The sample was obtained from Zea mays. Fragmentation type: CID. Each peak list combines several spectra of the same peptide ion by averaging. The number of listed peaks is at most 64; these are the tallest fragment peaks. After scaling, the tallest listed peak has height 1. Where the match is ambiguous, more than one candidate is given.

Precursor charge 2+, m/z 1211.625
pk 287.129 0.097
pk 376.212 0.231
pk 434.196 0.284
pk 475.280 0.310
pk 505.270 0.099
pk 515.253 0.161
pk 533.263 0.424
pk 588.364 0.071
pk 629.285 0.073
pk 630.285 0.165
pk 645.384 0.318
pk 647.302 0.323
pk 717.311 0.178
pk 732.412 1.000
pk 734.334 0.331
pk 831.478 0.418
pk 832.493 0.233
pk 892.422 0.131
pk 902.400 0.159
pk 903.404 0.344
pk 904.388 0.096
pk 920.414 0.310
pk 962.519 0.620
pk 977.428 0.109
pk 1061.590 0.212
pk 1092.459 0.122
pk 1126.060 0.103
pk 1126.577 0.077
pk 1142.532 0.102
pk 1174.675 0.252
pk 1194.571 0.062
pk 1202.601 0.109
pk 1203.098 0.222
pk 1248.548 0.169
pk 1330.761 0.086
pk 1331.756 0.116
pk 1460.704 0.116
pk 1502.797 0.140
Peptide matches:
1. TANFVNSWGDGVLVMVSGLVQTK (confidence 0.99)
Calculated monoisotopic mass: 2421.2362 Da | Intensity explained: 91% | Residues whose order the peaks leave open: T1-N3, G11-V12, Q21-K23
Fragment assignments: 376.212 y3+ | 475.280 y4+ | 588.364 y5+ | 645.384 y6+ | 732.412 y7+ | 831.478 y8+ | 962.519 y9+ | 1061.590 y10+ | 1174.675 y11+ | 1330.761 y13+ | 1502.797 y15+ | 287.129 b3+ | 434.196 b4+ | 533.263 b5+ | 647.302 b6+ | 734.334 b7+ | 920.414 b8+ | 977.428 b9+ | 1092.459 b10+ | 1248.548 b12+ | 1460.704 b14+ | 515.253 b5-H2O+ | 629.285 b6-H2O+ | 630.285 b6-NH3+ | 717.311 b7-NH3+ | 902.400 b8-H2O+ | 505.270 a5+ | 892.422 a8+ | 1202.601 prec-H2O++ | 1203.098 prec-NH3++ | 832.493 y8+ iso1 | 1331.756 y13+ iso1